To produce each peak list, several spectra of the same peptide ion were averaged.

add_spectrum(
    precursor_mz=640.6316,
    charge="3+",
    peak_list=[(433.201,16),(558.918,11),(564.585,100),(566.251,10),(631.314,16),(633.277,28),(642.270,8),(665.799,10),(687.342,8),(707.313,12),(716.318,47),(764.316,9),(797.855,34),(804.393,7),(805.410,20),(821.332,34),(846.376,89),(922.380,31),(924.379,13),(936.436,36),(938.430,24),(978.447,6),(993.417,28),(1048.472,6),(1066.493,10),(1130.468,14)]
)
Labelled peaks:
m/z 433.201: y4
m/z 633.277: y6 +AE
m/z 764.316: y7 +M
m/z 821.332: y8 +G
m/z 922.380: y9 +T
m/z 993.417: y10 +A
m/z 1130.468: y11 +H
m/z 665.799: y13 2+ +TV
m/z 716.318: y14 2+ +T
m/z 797.855: y15 2+ +Y
m/z 846.376: y16 2+ +P
m/z 564.585: y16 3+
m/z 707.313: y14-H2O 2+
Suggested sequence: EVPYTTVHATGMAENN[Deamidated]GK
P(correct): 85%
Other candidates: EVPYTTVHATGMAEN[Deamidated]NGK (15%)
Positional isomers that this scan does not fully resolve.
Molecular formula: C81H126N22O30S | Theoretical neutral mass: 1918.8731 Da | Share of listed intensity explained: 72%

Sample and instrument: The biological material was derived from Zea mays. Peptides were fragmented with CID.